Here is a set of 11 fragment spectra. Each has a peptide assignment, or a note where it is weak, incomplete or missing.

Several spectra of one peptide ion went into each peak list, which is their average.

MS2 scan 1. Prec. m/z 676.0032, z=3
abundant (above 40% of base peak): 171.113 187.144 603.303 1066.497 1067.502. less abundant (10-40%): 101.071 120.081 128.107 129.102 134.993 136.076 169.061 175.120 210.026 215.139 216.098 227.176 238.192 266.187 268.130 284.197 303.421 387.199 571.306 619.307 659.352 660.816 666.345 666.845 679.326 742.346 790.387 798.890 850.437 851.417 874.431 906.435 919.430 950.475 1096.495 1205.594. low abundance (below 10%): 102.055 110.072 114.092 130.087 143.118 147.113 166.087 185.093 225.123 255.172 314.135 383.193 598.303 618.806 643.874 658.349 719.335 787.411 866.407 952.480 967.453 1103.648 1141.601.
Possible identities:
- TISQLYDPEKGM(+15.99)FLPDR (prob. 0.99)
Peak identities:
mz,ion
187.144,a2+
603.303,y10++
906.435,y15++
215.139,b2+
175.120,y1+
120.081,imm F
742.346,y12++
136.076,imm Y
874.431,y15-CH4SO++
387.199,y3+
798.890,y13++
660.816,y11++
1205.594,y10+
571.306,y10-CH4SO++
101.071,imm Q
787.411,y7-CH4SO+
1141.601,y10-CH4SO+
102.055,imm E

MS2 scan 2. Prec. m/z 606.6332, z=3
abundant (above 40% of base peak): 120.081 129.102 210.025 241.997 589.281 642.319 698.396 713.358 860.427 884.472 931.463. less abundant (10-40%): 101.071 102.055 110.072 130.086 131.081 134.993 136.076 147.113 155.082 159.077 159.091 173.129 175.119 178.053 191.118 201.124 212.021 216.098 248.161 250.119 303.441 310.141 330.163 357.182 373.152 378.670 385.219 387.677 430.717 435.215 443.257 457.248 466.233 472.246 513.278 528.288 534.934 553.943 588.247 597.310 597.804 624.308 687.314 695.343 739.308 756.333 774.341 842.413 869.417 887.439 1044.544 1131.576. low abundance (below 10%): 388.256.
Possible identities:
- TGGPM(+15.99)QVSIAFAEQHTK (prob. 0.99)
Peak identities:
mz,ion
120.081,imm F
860.427,y7+
713.358,y6+
931.463,y8+
129.102,y1-H2O+
642.319,y5+
756.333,b8-H2O+
430.717,y7++
147.113,y1+
159.077,b2+
774.341,b8+
110.072,imm H
385.219,y3+
1131.576,y10+
534.934,y14+++
466.233,y8++
248.161,y2+
553.943,y15+++
588.247,b6+
513.278,y4+
869.417,b9-H2O+
373.152,int(PM(+15.99)Q)
130.086,y1-NH3+
357.182,y6++
687.314,b7+
1044.544,y9+
842.413,y7-H2O+
173.129,int(SI-CO)
201.124,int(SI)
131.081,a2+
155.082,int(GP)
624.308,y5-H2O+
216.098,b3+
102.055,imm E
101.071,imm Q
695.343,y6-H2O+

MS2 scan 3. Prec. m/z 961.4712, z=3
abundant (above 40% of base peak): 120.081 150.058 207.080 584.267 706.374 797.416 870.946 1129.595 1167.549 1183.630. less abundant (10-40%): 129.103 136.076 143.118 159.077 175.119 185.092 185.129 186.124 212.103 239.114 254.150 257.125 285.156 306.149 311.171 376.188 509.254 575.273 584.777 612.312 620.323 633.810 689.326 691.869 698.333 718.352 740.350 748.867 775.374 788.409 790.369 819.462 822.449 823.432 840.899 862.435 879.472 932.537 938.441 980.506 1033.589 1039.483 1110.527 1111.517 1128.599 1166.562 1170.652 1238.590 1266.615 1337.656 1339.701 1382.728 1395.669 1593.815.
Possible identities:
- TPGHPEVGYTAGVETTTGPLGQGIANAVGM (prob. 0.90)
Peak identities:
mz,ion
1167.549,b12+
207.080,y2+
150.058,y1+
584.267,b12++
1266.615,b13+
1110.527,b11+
584.777,b12++ isotope
938.441,b9+
257.125,int(ANA)
575.273,b12-H2O++
698.333,b14++
633.810,b13++
136.076,imm Y
689.326,b14-H2O++
790.369,b16-H2O++
1395.669,b14+
775.374,b8+
1111.517,b11+ isotope
718.352,b7+
306.149,y3+
1039.483,b10+
840.899,b17-H2O++
285.156,int(NAV)
748.867,b15++

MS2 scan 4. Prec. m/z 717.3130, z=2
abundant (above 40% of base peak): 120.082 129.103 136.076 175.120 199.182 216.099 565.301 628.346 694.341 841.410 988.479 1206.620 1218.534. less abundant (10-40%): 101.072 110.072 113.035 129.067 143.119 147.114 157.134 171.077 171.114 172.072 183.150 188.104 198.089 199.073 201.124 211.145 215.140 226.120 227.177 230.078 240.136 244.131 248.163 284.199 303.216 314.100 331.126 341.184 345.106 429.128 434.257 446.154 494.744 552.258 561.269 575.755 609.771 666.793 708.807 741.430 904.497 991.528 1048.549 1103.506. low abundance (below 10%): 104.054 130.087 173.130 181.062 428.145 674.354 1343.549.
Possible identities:
- TNDDFFEMMKR (prob. 0.99)
Peak identities:
mz,ion
841.410,y6+
175.120,y1+
216.099,b2+
694.341,y5+
120.082,imm F
988.479,y7+
1218.534,y9+
565.301,y4+
1103.506,y8+
446.154,b4+
331.126,b3+
434.257,y3+
429.128,b4-NH3+
230.078,int(ND)
303.216,y2+
314.100,b3-NH3+
199.073,b2-NH3+
666.793,y10++
609.771,y9++
345.106,int(NDD)
198.089,b2-H2O+
708.807,precursor-NH3++
494.744,y7++
552.258,y8++
188.104,a2+
104.054,imm M
428.145,b4-H2O+

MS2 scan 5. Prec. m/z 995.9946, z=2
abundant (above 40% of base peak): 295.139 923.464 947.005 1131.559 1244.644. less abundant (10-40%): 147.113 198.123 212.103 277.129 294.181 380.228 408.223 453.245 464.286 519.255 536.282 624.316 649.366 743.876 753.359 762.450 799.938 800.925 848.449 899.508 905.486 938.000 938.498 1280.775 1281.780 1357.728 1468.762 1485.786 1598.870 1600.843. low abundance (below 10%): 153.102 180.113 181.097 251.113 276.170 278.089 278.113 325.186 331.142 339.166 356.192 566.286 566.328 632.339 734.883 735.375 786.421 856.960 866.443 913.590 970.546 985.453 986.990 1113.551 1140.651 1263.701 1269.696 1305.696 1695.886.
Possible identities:
- T(+79.97)PNIQIIHAGLEC(+57.02)GLFK (prob. 0.99)
Peak identities:
mz,ion
295.139,b3-H3PO4+
947.005,precursor-H3PO4++
1131.559,y10+
1244.644,y11+
923.464,y8+
294.181,y2+
905.486,y16++
1357.728,y12+
536.282,b5-H3PO4+
799.938,y14++
1598.870,y14+
649.366,b6-H3PO4+
624.316,y5+
1485.786,y13+
408.223,b4-H3PO4+
1468.762,y13-NH3+
743.876,b14-H3PO4++
762.450,b7-H3PO4+
147.113,y1+
753.359,y6+
464.286,y4+
212.103,int(PN)
899.508,b8-H3PO4+
453.245,int(PNIQ)
1695.886,y15-NH3+
856.960,y15++
970.546,b9-H3PO4+
325.186,int(PNI)
566.328,int(PNIQI)
735.375,y13-NH3++ isotope
276.170,y2-H2O+
734.883,y13-NH3++
986.990,precursor-H2O++
1140.651,b11-H3PO4+
356.192,int(NIQ)
181.097,b2-H3PO4+
1269.696,b12-H3PO4+
566.286,y10++
1113.551,y10-H2O+
331.142,int(C(+57.02)GL)
866.443,y7+

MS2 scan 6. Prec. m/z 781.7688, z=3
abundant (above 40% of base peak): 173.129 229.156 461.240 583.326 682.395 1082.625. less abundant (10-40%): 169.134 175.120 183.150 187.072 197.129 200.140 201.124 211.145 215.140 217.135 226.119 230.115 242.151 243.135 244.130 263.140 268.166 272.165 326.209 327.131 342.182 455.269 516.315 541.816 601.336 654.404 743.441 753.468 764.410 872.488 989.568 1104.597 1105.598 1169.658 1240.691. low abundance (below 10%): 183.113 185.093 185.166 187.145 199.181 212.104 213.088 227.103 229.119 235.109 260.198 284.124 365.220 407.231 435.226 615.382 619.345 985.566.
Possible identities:
- TVAYIAIGSNLASPLEQVNAALK (prob. 0.99)
Peak identities:
mz,ion
1082.625,y10+
173.129,a2+
201.124,b2+
1169.658,y11+
272.165,b3+
872.488,y8+
541.816,y10++
1240.691,y12+
342.182,int(QVN)
743.441,y7+
601.336,b6-H2O+
516.315,y5+
242.151,int(AIG)
985.566,y9+
407.231,a4+
619.345,b6+
260.198,y2+
183.113,b2-H2O+
615.382,y6+
435.226,b4+

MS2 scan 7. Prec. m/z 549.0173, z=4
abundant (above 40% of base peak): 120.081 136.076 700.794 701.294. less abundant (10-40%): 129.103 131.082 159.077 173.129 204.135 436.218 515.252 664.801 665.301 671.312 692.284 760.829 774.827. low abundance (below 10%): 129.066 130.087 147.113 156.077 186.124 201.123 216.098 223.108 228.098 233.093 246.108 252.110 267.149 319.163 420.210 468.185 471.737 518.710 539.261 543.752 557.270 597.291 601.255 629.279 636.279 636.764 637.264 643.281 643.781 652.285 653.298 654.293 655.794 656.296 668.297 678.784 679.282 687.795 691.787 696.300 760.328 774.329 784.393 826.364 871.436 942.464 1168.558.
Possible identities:
- TNNSIASSHILALNYDHWH (prob. 0.60)
Peak identities:
mz,ion
136.076,imm Y
671.312,b7-NH3+
216.098,b2+
156.077,y1+
1168.558,y9+

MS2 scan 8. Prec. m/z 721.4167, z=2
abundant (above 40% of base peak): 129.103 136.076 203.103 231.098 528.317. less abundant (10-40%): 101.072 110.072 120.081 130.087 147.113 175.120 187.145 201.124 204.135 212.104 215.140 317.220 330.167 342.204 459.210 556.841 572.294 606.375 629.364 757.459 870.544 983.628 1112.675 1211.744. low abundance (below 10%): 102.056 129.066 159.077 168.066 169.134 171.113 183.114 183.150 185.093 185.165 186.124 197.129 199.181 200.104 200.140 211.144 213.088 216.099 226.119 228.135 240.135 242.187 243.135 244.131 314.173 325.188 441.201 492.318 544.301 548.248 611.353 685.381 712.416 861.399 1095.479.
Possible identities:
- TEVELLKTPNLGK (prob. 0.99)
Peak identities:
mz,ion
231.098,b2+
129.103,y1-H2O+
528.317,y5+
203.103,a2+
757.459,y7+
629.364,y6+
870.544,y8+
204.135,y2+
606.375,y11++
330.167,b3+
459.210,b4+
1112.675,y10+
147.113,y1+
983.628,y9+
215.140,int(EL-CO)
572.294,b5+
1211.744,y11+
130.087,y1-NH3+
317.220,y3+
342.204,int(VEL)
556.841,y10++
212.104,int(PN)
171.113,int(LG)
102.056,imm E
186.124,y2-H2O+
325.188,int(PNL)
712.416,precursor-H2O++
243.135,int(EL)
200.140,int(NL-CO)
685.381,b6+
611.353,y6-H2O+
544.301,a5+
441.201,b4-H2O+
492.318,y9++
213.088,b2-H2O+
228.135,int(NL)
242.187,int(LK)

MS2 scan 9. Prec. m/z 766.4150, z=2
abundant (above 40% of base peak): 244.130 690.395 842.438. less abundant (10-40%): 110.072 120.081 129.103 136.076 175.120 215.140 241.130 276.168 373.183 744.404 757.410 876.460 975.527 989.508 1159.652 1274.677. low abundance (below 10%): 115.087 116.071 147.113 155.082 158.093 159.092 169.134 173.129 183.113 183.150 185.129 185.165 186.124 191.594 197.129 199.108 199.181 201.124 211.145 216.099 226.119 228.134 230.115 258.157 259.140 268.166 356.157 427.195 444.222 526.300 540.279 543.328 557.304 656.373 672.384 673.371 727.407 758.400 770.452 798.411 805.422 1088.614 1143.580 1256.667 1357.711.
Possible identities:
- TRDALVADFPGLTR (prob. 0.99)
Peak identities:
mz,ion
690.395,y6+
842.438,b8+
175.120,y1+
120.081,imm F
876.460,y8+
1274.677,y12+
975.527,y9+
989.508,b9+
215.140,int(LT)
373.183,b3+
241.130,b2-NH3+
757.410,precursor-H2O++
276.168,y2+
1159.652,y11+
543.328,y5+
427.195,b4-NH3+
258.157,b2+
805.422,y7+
526.300,y5-NH3+
444.222,b4+
1256.667,b12+
1088.614,y10+
1143.580,b11+
656.373,b6+
197.129,int(LT-H2O)
540.279,b5-NH3+
185.129,int(AL)
673.371,y6-NH3+
356.157,b3-NH3+
259.140,y2-NH3+
1357.711,b13+
727.407,b7+
155.082,int(PG)
268.166,int(PGL)
672.384,y6-H2O+
557.304,b5+
158.093,y1-NH3+

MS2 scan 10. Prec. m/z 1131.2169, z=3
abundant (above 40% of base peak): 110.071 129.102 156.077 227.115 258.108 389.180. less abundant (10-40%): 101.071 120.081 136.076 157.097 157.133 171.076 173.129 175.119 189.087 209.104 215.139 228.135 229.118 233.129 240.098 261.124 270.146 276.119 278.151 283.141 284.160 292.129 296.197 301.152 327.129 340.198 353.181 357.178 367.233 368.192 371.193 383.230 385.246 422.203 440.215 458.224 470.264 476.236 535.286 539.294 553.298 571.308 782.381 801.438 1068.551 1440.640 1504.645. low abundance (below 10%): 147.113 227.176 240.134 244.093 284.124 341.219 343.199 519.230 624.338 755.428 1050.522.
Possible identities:
- TSSLSILAIAGVEPYQEKPGEEYM(+15.99)NEAQLAH (prob. 0.90)
Peak identities:
mz,ion
156.077,y1+
258.108,b3-H2O+
227.115,y2+
389.180,int(PYQ)
110.071,imm H
357.178,int(AGVE)
1440.640,y13-CH4SO+
458.224,b5-H2O+
136.076,imm Y
371.193,b4-H2O+
1504.645,y13+
340.198,y3+
228.135,int(AGV)
171.076,b2-H2O+
539.294,y5+
189.087,b2+
571.308,b6-H2O+
476.236,b5+
209.104,y2-H2O+
276.119,b3+
101.071,imm Q
385.246,int(SILA)
782.381,y7+
341.219,int(IAGV)
284.124,int(PGE)
755.428,b8-H2O+

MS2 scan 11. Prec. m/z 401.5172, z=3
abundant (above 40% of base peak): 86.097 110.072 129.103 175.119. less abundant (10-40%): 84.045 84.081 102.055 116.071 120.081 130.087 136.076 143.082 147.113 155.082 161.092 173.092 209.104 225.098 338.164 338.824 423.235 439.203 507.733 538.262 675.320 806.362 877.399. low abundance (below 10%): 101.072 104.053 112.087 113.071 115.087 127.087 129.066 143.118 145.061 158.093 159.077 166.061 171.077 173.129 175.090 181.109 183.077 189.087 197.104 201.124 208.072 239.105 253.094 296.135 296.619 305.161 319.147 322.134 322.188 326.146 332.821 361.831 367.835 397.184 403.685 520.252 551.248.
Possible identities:
- TSHAMHDTFR (prob. 0.99)
Peak identities:
mz,ion
110.072,imm H
175.119,y1+
538.262,y4+
423.235,y3+
338.164,y5++
161.092,a2+
338.824,y8+++
877.399,y7+
209.104,int(HA)
225.098,int(SH)
806.362,y6+
675.320,y5+
120.081,imm F
507.733,y8++
439.203,y7++
296.135,int(SHA)
158.093,y1-NH3+
367.835,y9+++
171.077,b2-H2O+
181.109,int(HA-CO)
112.087,imm R-NH3
322.188,y2+
189.087,b2+
104.053,imm M
397.184,b4+
551.248,y9++
253.094,int(HD)
403.685,y6++
197.104,int(SH-CO)
520.252,y4-H2O+
305.161,y2-NH3+
326.146,b3+

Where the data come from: Species sampled: Escherichia coli. Acquired with HCD fragmentation.